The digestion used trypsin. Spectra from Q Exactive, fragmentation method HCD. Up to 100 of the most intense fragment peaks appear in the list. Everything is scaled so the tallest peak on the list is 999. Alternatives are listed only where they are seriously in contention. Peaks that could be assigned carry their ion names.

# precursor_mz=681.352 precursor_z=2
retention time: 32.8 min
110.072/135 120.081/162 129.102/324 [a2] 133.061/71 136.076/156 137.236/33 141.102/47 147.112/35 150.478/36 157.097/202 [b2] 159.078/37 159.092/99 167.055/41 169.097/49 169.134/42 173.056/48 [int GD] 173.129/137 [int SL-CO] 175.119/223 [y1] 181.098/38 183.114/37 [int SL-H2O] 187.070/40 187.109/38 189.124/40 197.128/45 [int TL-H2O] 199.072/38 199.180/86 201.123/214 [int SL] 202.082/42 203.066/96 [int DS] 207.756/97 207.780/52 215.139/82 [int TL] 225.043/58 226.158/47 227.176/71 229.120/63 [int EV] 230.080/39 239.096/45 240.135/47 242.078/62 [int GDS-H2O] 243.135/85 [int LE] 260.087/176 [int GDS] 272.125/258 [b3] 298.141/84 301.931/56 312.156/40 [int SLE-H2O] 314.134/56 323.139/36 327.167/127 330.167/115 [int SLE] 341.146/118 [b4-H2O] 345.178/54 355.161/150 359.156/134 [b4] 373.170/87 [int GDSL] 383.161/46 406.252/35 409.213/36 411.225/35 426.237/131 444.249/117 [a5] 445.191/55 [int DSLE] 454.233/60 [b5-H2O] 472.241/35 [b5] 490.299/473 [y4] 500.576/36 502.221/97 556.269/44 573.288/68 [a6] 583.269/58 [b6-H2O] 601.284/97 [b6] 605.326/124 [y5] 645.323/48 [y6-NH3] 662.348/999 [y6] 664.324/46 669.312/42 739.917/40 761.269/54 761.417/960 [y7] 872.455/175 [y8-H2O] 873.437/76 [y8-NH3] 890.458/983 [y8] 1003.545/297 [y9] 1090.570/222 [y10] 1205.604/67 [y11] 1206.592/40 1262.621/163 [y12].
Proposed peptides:
  VGDSLEVGDTTLR (confident)
Modified residues: none; Elemental formula: C56H96N16O23; Calculated mass: 1360.6834 Da; Matched intensity: 72%; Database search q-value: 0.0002; Stretches of unproven order: T10-L12